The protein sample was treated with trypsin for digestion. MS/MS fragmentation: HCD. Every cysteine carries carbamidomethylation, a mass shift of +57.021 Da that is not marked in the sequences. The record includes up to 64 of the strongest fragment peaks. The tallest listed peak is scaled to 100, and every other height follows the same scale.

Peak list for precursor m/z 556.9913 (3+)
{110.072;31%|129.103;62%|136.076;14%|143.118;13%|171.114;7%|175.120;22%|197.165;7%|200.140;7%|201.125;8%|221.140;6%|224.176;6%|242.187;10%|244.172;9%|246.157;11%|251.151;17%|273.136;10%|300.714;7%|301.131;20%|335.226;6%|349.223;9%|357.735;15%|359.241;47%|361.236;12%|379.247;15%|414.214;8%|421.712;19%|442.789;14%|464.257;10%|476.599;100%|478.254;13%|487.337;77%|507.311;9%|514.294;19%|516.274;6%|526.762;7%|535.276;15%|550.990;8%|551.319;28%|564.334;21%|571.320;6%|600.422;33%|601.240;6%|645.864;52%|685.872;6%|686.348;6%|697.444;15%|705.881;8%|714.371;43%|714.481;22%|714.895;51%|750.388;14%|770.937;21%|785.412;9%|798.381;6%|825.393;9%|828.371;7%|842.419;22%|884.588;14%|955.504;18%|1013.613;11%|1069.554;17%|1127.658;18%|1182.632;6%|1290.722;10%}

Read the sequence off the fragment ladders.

The precursor at m/z 556.9913 with charge 3+ has a neutral mass of 1667.952 Da.

Starting from water plus a proton (19.018), the y series reads from the C-terminus:
y1 175.120: +156.102 = R
y2 246.157: +71.037 = A
y3 359.241: +113.084 = L/I
y4 487.337: +128.096 = K
y5 600.422: +113.085 = L/I
y ion 1013.613: +413.191 = a gap, not read here
y ion 1127.658: +114.045 = N
y ion 1290.722: +163.064 = Y
Subtracting the last y ion from MH+: 378.24 = a gap, not read here

From the N-terminus, the b series, with one proton (1.007) as its origin:
b2 242.187: +241.180 = maybe K + L/I; order not shown
b3 379.247: +137.060 = H
b ion 842.419: +463.172 = a gap, not read here
b ion 955.504: +113.085 = L/I
b ion 1069.554: +114.050 = N
b ion 1182.632: +113.078 = L/I

Between the cleavages of b 842.419 and y 1013.613, by the precursor mass: 186.07 = maybe W, or A + D, or E + G; order not shown

These steps get as far as {241.180}HYN{186.07}LNLKLAR, leaving the gaps open. I and L are not distinguished.

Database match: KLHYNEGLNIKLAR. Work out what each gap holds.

Gap 241.180 -> KL (241.179)
Gap 186.07 -> EG (186.064)
Calculated mass 1667.947 Da; observed 1667.952 Da.

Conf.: 0.99
Matched peaks:
110.072,immonium H
136.076,immonium Y
143.118,int GL-CO
171.114,int GL
175.120,y1
224.176,b2-H2O
242.187,b2
244.172,y4^2+
246.157,y2
251.151,int LH
273.136,int HY-CO
300.714,y5^2+
301.131,int HY
349.223,y6-NH3^2+
357.735,y6^2+
359.241,y3
361.236,b3-H2O
379.247,b3
414.214,int LHY
421.712,b7^2+
442.789,y8^2+
476.599,y12^3+
478.254,b8^2+
487.337,y4
507.311,y9^2+
514.294,y13^3+
526.762,b9-NH3^2+
535.276,b9^2+
550.990,prec-H2O^3+
551.319,prec-NH3^3+
564.334,y10^2+
600.422,y5
645.864,y11^2+
697.444,y6-NH3
705.881,y12-NH3^2+
770.937,y13^2+
825.393,b7-NH3
842.419,b7
955.504,b8
1013.613,y9
1069.554,b9
1127.658,y10
1182.632,b10
1290.722,y11